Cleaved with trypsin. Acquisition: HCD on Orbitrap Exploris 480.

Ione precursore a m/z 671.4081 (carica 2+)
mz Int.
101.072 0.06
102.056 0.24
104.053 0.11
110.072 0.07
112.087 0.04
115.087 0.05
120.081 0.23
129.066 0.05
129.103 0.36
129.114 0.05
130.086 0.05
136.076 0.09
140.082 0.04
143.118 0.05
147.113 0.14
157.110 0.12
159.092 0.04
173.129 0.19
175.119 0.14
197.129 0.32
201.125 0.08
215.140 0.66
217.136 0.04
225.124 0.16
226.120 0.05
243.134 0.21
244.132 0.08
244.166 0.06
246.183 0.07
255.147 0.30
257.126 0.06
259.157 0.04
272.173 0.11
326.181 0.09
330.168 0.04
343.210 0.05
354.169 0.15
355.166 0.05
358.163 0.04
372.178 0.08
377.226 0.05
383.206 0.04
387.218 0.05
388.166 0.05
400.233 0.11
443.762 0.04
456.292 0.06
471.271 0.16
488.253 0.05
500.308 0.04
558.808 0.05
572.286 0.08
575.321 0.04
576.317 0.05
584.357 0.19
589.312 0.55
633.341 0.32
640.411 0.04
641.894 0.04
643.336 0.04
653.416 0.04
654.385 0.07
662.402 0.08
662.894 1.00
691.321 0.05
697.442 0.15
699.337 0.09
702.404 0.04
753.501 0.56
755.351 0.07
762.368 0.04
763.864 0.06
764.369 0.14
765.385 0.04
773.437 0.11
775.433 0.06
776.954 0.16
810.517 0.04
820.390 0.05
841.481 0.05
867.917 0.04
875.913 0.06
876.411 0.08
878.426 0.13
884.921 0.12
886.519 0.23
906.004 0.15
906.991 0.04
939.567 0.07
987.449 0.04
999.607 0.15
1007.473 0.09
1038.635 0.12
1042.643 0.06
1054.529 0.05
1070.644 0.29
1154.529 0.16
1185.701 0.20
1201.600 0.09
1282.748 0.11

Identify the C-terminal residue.
Arginine, symbol R.

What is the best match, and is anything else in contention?
RFVADLALLAPR
ID confidence: 99%

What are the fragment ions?
175.119 -> y1; 272.173 -> y2; 343.210 -> y3; 456.292 -> y4; 640.411 -> y6; 753.501 -> y7; 939.567 -> y9; 1038.635 -> y10; 1185.701 -> y11; 589.312 -> b5; 702.404 -> b6; 773.437 -> b7; 387.218 -> b7^2; 886.519 -> b8; 443.762 -> b8^2; 999.607 -> b9; 500.308 -> b9^2; 1070.644 -> b10; 584.357 -> b11^2; 157.110 -> y1-18; 255.147 -> y2-17; 326.181 -> y3-17; 572.286 -> b5-17; 129.114 -> a1; 1042.643 -> a10; 662.402 -> parent-18^2; 662.894 -> parent-17^2; 112.087 -> imm. R-17; 120.081 -> imm. F
Likely interfering peptide: EIELEDKFENMGAQMVK/3 at m/z 670.99, with 147.113 -> y1; 243.134 -> b2; 246.183 -> y2; 372.178 -> b3; 377.226 -> y3; 576.317 -> y5; 633.341 -> y6; 878.426 -> y8; 1007.473 -> y9